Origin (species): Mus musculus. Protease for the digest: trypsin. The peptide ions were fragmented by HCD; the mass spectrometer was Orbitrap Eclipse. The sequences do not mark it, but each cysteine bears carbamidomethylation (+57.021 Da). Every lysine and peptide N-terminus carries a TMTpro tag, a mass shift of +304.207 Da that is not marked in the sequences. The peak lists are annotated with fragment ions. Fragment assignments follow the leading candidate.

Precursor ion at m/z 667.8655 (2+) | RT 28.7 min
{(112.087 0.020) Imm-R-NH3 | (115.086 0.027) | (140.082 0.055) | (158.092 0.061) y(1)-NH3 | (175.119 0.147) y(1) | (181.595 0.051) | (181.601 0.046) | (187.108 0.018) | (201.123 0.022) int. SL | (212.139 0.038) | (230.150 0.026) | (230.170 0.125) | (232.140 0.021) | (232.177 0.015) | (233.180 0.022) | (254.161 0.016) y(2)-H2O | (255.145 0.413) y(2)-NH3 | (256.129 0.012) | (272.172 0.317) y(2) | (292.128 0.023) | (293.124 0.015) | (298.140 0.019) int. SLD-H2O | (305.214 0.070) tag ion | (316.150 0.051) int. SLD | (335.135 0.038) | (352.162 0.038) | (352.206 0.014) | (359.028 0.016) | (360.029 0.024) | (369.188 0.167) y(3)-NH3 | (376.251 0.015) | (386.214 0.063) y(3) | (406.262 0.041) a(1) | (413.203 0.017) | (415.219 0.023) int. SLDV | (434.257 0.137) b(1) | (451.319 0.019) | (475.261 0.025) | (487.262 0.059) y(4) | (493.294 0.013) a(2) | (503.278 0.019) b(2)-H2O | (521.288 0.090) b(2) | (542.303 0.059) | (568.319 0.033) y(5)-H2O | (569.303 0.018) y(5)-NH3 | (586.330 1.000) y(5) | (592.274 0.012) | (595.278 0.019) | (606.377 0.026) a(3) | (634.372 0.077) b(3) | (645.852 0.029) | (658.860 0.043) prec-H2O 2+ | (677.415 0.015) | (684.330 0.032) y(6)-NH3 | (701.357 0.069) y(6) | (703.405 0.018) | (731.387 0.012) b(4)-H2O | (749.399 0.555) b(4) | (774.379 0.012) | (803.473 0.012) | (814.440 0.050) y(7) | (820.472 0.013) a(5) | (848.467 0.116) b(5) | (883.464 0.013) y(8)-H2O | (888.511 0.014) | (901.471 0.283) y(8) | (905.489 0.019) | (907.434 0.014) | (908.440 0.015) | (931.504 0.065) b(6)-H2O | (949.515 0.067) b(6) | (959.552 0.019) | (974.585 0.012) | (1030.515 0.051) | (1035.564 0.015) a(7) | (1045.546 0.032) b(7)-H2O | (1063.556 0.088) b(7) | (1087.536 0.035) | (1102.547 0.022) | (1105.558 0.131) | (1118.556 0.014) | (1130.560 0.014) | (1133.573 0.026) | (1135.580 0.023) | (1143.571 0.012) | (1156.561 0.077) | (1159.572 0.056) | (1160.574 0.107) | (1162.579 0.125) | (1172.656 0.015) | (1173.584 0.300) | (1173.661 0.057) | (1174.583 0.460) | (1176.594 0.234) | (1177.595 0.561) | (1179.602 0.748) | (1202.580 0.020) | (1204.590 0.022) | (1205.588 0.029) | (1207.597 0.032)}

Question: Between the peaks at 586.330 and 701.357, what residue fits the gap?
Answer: gap=115.027; residue=aspartate (D); residue mass=115.027

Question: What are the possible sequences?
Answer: ESLDVTNPR
How sure: confident, 99%

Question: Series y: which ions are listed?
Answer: y1, y2, y3, y4, y5, y6, y7 and y8.

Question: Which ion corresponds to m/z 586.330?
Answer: The m/z 586.330 peak is y(5), meaning the last 5 residues (VTNPR), charge 1+.

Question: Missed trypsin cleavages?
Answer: Zero missed sites.

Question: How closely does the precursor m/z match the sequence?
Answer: Theory gives m/z 667.8654; the error is then +0.2 ppm.